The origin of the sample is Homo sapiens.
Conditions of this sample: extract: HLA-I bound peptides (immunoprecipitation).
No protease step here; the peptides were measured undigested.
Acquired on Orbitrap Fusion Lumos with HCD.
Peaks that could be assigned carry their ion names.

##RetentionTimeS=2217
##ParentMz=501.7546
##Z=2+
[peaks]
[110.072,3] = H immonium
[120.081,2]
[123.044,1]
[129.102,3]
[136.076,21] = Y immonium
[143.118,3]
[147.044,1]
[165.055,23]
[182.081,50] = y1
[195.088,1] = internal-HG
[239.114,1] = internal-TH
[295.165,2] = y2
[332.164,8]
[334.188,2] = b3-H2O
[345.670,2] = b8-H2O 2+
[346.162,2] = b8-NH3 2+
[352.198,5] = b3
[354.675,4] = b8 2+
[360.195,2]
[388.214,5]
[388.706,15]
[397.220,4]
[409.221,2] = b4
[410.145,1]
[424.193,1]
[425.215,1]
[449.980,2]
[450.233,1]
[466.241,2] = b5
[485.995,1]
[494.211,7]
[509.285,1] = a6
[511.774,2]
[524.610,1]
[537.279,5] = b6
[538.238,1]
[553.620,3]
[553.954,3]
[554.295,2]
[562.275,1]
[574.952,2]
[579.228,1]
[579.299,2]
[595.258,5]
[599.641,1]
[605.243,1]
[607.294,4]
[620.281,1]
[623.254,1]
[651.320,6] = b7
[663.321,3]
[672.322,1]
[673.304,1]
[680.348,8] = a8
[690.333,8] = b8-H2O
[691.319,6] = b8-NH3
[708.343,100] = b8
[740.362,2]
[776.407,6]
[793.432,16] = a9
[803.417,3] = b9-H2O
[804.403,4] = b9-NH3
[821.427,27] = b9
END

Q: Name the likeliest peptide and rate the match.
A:
- ITHGGANGIY [99%]

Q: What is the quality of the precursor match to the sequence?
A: The expected m/z is 501.7538, making the error +1.6 ppm.

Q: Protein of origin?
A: UDP-glucuronosyltransferase 2B10 (UGT2B10, P36537), residues 371 to 380 (other genes whose proteins hold it: 4).

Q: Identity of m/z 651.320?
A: It is b7 at m/z 651.320: the first 7 residues (ITHGGAN), charge 1+.

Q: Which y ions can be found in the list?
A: y1 and y2.